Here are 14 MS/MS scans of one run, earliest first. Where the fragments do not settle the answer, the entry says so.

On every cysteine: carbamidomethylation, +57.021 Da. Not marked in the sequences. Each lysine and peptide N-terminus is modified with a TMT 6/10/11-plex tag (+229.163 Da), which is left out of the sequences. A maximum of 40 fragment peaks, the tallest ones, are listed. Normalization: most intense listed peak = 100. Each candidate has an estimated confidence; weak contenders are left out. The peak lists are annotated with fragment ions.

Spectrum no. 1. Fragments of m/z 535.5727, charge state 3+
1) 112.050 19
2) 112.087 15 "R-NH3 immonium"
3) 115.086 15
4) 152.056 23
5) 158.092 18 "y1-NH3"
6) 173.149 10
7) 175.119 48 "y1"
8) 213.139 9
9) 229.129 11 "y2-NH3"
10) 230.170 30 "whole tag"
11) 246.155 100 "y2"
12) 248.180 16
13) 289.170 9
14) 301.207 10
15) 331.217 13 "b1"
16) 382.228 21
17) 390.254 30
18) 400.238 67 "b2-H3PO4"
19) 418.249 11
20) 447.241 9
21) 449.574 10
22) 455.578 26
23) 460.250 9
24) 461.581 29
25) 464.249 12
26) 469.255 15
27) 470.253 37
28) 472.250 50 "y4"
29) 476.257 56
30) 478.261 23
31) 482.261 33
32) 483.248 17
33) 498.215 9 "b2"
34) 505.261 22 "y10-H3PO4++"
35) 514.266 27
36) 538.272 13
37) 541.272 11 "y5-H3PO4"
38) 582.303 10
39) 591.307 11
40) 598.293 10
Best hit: TS[+79.9663]PGGRTS[+79.9663]PEAR
Conf.: high, 90%
Modified residues: phosphorylation on S2 and phosphorylation on S8
Source protein: Protein bicaudal D homolog 2 (BICD2, Q8TD16)

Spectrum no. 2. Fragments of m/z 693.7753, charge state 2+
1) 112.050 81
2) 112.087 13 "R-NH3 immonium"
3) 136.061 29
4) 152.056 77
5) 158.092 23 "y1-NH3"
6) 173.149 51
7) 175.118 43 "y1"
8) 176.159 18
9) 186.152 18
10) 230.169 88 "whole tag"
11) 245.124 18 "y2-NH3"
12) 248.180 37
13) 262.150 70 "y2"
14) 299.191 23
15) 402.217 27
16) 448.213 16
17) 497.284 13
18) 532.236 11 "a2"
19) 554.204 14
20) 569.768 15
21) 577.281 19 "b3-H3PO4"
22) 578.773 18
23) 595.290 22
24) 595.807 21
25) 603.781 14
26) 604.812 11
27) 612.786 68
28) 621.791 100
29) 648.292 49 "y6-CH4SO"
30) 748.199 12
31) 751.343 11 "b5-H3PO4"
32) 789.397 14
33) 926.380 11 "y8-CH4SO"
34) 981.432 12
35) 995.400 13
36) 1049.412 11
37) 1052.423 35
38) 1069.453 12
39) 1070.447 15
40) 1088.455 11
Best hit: S[+79.9663]YDSSM[+15.9949]ESR
Conf.: low, 60%
Lower-ranked matches: SYDS[+79.9663]SM[+15.9949]ESR (very low, 20%); SYDSS[+79.9663]M[+15.9949]ESR (very low, 20%)
Source protein: Pre-mRNA-splicing factor CWC22 homolog (CWC22, Q9HCG8)

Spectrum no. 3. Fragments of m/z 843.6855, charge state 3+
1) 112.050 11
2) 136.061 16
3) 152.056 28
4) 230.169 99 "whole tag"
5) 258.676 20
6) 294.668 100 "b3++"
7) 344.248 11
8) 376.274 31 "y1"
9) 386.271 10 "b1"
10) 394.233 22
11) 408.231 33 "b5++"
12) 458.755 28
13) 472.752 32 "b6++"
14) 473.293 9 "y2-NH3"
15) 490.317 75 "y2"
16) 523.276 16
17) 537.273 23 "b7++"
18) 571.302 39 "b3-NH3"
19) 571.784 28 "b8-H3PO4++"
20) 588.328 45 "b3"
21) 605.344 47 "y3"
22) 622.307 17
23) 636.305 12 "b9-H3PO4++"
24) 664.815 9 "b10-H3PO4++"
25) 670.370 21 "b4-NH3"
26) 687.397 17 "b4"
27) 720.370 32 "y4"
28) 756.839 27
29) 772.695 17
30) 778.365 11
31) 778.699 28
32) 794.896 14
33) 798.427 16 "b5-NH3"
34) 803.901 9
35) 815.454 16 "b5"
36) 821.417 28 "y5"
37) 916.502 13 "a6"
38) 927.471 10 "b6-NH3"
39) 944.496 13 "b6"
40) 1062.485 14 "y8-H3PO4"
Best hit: RSDVQEES[+79.9663]EGS[+79.9663]DTDDNK
Conf.: high, 95%
Modified residues: phosphorylation on S8 and phosphorylation on S11
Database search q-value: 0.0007
Source protein: Tyrosine-protein kinase BAZ1B (BAZ1B, Q9UIG0)

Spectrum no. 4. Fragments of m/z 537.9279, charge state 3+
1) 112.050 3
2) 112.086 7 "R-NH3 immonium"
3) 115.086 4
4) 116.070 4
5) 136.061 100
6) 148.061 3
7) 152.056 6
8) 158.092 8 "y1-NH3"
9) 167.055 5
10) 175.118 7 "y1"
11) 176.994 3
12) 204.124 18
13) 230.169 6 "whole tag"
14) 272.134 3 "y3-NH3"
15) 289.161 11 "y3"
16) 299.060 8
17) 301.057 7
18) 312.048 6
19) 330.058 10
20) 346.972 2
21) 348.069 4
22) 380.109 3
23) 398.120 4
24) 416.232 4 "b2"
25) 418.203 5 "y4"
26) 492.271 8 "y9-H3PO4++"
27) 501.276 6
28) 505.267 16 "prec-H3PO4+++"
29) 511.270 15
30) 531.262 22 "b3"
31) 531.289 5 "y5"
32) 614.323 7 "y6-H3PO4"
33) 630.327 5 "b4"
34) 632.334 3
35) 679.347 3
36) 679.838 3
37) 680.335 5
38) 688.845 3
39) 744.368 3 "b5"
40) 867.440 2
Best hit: GEDVNRT[+79.9663]LEGGR
Conf.: very high, 99%
Modified residues: phosphorylation on T7
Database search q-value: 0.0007
Source protein: Myotrophin (MTPN, P58546)

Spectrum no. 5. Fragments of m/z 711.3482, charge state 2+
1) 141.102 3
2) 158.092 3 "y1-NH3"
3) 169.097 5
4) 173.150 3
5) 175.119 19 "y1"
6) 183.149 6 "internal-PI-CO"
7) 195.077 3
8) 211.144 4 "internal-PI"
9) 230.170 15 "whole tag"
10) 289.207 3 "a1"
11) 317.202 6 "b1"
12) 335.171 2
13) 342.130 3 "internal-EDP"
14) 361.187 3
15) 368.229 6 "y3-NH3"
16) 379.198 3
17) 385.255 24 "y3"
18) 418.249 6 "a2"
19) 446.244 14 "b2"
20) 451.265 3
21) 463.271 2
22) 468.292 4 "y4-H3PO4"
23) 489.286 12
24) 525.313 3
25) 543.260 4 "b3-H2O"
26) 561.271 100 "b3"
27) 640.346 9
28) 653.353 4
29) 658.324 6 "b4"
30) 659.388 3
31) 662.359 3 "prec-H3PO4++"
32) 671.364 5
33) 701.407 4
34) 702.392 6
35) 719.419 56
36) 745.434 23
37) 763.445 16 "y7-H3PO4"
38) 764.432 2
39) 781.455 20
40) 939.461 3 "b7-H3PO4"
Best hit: SEDPPTT[+79.9663]PIR
Conf.: high, 95%
Modified residues: phosphorylation on T7
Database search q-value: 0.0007
Source protein: TP53-binding protein 1 (TP53BP1, Q12888)

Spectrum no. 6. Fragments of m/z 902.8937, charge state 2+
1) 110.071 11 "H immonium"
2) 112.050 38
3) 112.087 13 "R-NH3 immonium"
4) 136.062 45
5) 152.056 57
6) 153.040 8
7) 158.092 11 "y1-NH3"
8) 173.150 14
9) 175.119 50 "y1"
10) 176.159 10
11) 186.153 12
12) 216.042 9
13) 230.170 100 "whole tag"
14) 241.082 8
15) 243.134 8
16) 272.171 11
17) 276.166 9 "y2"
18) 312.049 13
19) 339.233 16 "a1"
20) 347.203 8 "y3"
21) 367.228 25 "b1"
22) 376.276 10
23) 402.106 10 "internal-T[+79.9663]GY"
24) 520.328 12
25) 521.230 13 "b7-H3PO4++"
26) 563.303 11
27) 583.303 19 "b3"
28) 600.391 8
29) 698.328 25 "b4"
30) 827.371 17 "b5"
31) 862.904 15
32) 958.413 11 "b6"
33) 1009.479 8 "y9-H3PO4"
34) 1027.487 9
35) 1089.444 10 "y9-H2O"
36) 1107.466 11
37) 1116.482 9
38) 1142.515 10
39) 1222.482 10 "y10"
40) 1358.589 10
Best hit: HTDDEMT[+79.9663]GYVATR
Conf.: moderate, 65%
Lower-ranked matches: HTDDEMTGY[+79.9663]VATR (very low, 35%)
Source protein: Mitogen-activated protein kinase 14 (MAPK14, Q16539)

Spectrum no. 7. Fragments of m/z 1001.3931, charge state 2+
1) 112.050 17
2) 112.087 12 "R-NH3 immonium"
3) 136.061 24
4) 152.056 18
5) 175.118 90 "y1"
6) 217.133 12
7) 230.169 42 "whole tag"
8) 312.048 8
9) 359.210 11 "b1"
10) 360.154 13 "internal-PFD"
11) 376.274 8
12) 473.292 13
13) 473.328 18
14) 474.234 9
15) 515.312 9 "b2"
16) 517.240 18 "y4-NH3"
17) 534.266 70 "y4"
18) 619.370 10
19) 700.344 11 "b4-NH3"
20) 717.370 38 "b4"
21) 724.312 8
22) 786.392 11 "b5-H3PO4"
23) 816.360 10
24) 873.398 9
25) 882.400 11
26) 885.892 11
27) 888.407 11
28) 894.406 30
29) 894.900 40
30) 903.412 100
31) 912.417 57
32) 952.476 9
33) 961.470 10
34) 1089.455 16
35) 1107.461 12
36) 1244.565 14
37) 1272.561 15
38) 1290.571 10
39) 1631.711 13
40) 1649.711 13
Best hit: ERSDS[+79.9663]GGSSS[+79.9663]EPFDR
Conf.: very low, 20%
Lower-ranked matches: ERSDS[+79.9663]GGSS[+79.9663]SEPFDR (very low, 20%); ERSDS[+79.9663]GGS[+79.9663]SSEPFDR (very low, 20%); ERSDSGGS[+79.9663]S[+79.9663]SEPFDR (very low, 5%); something unlisted (very low, 35%)

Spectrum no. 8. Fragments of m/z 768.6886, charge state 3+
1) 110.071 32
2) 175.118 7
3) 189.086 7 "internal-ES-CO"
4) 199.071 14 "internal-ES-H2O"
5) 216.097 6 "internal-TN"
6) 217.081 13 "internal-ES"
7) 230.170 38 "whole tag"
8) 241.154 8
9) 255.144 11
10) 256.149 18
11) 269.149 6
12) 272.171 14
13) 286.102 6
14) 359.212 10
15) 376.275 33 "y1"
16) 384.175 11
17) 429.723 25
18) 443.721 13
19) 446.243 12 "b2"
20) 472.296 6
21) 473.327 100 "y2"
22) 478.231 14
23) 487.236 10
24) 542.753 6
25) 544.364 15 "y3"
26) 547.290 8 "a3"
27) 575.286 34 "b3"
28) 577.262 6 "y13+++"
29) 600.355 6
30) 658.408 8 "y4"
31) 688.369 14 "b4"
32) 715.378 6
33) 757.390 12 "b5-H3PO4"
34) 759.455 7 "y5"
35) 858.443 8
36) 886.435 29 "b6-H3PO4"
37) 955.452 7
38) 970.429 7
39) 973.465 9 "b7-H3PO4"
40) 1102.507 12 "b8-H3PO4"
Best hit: SEEIS[+79.9663]ESESEETNAPK
Conf.: high, 95%
Modified residues: phosphorylation on S5
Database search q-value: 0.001
Source protein: Atrophin-1 (ATN1, P54259)

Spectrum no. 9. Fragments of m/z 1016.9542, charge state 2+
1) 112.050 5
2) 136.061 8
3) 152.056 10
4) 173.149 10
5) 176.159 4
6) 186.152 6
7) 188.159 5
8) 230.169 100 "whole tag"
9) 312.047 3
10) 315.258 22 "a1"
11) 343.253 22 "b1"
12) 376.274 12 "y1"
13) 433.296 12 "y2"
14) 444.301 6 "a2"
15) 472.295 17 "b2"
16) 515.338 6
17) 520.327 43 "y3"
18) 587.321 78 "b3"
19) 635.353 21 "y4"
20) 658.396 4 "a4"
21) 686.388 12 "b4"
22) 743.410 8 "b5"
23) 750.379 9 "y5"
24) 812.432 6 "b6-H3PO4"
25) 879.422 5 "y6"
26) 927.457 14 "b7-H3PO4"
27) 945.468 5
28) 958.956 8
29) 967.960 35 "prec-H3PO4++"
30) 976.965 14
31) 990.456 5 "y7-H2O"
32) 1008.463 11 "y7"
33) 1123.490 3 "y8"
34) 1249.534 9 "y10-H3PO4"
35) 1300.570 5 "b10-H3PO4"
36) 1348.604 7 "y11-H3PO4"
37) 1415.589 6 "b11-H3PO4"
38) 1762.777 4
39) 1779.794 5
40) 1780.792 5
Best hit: IEDVGS[+79.9663]DEEDDSGK
Conf.: very high, 99%
Modified residues: phosphorylation on S6

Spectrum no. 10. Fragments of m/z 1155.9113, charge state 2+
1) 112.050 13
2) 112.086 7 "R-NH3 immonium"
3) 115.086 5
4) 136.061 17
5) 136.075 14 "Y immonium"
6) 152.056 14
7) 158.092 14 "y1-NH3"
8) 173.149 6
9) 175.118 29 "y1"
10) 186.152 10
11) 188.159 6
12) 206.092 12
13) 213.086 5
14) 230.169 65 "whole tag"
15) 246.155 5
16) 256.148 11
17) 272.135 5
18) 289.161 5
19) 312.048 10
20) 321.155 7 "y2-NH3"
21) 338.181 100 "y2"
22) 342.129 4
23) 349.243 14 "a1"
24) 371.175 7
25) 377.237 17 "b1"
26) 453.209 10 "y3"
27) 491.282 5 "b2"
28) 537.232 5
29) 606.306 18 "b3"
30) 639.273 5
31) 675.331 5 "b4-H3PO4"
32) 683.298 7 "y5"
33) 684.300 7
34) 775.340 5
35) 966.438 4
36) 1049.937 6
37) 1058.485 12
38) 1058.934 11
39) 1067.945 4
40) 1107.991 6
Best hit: FNDS[+79.9663]EGDDT[+79.9663]EETEDYR
Conf.: high, 95%
Modified residues: phosphorylation on S4 and phosphorylation on T9
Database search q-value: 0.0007
Source protein: Bcl-2-associated transcription factor 1 (BCLAF1, Q9NYF8)

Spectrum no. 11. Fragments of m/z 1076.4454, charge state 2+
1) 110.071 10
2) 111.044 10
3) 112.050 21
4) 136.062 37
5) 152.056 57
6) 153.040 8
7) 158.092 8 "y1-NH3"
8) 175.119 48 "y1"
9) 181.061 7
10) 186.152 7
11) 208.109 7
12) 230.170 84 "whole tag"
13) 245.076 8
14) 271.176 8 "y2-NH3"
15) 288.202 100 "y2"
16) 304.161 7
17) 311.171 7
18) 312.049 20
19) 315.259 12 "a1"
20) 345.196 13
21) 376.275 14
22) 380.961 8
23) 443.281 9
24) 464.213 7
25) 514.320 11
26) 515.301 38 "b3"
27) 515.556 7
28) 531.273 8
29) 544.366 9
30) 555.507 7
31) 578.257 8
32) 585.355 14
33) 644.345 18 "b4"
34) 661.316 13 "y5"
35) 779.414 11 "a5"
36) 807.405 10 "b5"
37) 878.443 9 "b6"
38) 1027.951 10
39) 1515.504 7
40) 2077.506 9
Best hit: IGDEYAEDS[+79.9663]SDEEDIR
Conf.: low, 60%
Lower-ranked matches: IGDEYAEDSS[+79.9663]DEEDIR (very low, 30%)
Source protein: Ribosome biogenesis protein BOP1 (BOP1, Q14137)

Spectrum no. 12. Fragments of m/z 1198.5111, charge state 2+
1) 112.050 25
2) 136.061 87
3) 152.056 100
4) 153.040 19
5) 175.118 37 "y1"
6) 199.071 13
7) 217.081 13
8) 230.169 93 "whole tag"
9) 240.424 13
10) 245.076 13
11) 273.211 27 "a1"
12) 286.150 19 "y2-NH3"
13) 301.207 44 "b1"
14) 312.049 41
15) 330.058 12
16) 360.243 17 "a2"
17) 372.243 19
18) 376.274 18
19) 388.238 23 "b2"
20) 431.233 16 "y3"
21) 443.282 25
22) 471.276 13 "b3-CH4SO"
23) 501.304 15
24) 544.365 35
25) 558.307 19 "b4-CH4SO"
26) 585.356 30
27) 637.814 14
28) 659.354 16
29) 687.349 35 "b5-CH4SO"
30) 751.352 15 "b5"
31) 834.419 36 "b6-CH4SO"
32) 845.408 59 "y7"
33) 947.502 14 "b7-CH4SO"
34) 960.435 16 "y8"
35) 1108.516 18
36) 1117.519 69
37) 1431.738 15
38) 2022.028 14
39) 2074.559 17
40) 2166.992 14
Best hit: ASM[+15.9949]SEFLES[+79.9663]EDGEVEQQR
Conf.: moderate, 75%
Lower-ranked matches: ASM[+15.9949]S[+79.9663]EFLESEDGEVEQQR (very low, 15%)
Source protein: Polycomb protein SUZ12 (SUZ12, Q15022)

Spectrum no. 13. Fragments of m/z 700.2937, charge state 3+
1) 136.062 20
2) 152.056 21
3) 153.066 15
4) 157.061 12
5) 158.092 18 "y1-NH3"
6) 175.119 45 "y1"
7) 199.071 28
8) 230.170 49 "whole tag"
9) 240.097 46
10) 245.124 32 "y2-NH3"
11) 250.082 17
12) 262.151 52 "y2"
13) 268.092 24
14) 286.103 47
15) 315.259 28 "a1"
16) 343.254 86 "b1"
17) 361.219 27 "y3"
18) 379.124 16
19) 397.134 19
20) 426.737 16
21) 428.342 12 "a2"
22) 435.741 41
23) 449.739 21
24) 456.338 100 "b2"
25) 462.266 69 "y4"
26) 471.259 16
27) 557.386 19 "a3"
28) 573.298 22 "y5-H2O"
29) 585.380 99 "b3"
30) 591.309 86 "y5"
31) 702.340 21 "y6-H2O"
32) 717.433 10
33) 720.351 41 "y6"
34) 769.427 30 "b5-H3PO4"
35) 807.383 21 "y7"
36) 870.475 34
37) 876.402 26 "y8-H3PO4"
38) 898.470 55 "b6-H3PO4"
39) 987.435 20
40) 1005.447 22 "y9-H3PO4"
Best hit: LLEDS[+79.9663]EES[+79.9663]SEETVSR
Conf.: high, 95%
Modified residues: phosphorylation on S5 and phosphorylation on S8
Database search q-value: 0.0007
Source protein: Pre-mRNA-splicing factor ATP-dependent RNA helicase DHX16 (DHX16, O60231)

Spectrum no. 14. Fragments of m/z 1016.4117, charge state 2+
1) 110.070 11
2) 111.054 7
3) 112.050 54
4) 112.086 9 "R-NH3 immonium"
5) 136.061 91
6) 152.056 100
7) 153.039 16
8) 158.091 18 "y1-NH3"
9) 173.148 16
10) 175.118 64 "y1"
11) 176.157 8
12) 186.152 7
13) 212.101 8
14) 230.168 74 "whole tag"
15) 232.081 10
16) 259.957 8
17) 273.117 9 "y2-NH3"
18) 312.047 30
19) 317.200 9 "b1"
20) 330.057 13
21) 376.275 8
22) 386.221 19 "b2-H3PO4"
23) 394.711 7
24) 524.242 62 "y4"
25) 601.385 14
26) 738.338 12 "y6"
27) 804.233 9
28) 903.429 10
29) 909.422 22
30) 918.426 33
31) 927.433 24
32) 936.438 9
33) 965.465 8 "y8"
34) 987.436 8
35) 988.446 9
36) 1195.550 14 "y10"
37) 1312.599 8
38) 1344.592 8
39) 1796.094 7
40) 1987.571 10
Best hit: SS[+79.9663]GS[+79.9663]ETEQVVDFSDR
Conf.: high, 90%
Modified residues: phosphorylation on S2 and phosphorylation on S4
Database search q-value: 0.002
Source protein: Histone acetyltransferase KAT7 (KAT7, O95251)

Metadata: The sample derives from Homo sapiens. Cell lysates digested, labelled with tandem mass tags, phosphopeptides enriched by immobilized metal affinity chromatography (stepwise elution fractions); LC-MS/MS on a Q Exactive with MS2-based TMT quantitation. Proteins were digested with trypsin. The measurements were made on Q Exactive.